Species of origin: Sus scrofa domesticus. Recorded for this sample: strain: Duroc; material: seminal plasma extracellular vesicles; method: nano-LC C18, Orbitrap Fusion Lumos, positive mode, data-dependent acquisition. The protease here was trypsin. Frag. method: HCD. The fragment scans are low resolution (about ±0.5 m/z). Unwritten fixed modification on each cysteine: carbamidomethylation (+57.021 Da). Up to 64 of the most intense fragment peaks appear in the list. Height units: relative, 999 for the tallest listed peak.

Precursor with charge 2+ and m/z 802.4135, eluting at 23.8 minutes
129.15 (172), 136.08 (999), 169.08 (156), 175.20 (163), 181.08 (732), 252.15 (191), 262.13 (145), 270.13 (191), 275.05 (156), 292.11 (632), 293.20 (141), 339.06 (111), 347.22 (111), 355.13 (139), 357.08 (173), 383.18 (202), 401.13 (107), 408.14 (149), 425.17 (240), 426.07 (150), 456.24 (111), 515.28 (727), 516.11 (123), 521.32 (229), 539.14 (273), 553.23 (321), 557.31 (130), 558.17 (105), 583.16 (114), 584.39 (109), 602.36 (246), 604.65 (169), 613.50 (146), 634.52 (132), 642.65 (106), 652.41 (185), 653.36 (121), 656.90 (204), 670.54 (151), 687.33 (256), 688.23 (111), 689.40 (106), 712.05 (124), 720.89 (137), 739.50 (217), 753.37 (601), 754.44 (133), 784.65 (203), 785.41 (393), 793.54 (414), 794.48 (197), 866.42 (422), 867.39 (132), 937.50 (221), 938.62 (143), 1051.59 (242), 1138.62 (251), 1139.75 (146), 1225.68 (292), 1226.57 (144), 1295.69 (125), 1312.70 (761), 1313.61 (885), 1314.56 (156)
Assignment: YQSSSNALSIKYSR
Probability: 0.99
Mods: none | Calculated monoisotopic mass: 1602.8002 Da | Intensity explained: 41% | Observed mass: 1602.812 Da | Peptide ends: one end was not made by the enzyme | Order taken from the database: S9-K11
Fragment assignments: 1312.70: y12 | 292.11: b2 | 753.37: y6 | 866.42: y7 | 793.54: prec-H2O++ | 553.23: b5 or y4 | 1225.68: y11 | 1138.62: y10 | 1051.59: y9 | 425.17: y3 | 937.50: y8 | 656.90: y12++ | 175.20: y1 | 275.05: b2-NH3 | 408.14: y3-NH3 | 1139.75: y10 iso1 | 613.50: y11++ | 262.13: y2 | 1226.57: y11 iso1 | 938.62: y8 iso1 | 720.89: y13++ | 754.44: y6 iso1 | 867.39: y7 iso1 | 1295.69: y12-NH3